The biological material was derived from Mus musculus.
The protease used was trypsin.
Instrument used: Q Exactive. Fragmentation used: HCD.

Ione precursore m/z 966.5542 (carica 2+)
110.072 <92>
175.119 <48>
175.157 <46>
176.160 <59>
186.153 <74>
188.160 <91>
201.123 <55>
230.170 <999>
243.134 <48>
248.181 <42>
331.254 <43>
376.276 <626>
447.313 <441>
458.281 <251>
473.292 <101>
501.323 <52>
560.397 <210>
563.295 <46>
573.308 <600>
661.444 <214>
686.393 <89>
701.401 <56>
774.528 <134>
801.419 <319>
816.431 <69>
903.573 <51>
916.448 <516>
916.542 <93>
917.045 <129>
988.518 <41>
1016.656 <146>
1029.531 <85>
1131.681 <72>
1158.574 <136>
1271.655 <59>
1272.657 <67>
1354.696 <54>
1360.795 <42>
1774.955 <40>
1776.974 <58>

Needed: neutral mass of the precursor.
It comes to 1931.094 Da, via (m/z − 1.00728) × 2.

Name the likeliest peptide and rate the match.
(tmt)-K(succ)DIDDLELTLAK(tmt)
Probability correct: 0.90

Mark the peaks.
tag ion 230.17; internal-LE 243.13; y1+ 376.28; y2+ 447.31; b1+ 458.28; y3+ 560.40; b2+ 573.31; y4+ 661.44; b3+ 686.39; y5+ 774.53; b4+ 801.42; y6+ 903.57; b5+ 916.45; y7+ 1016.66; b6+ 1029.53; y8+ 1131.68; b7+ 1158.57; b8+ 1271.66; b8+ isotope 1272.66; b9-H2O+ 1354.70

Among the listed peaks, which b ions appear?
b1, b2, b3, b4, b5, b6, b7 and b8.

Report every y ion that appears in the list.
y1, y2, y3, y4, y5, y6, y7 and y8.

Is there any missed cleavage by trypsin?
None.

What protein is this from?
Myosin-2 (Myh2, G3UW82), residues 959 to 970 (other genes whose proteins hold it: 6).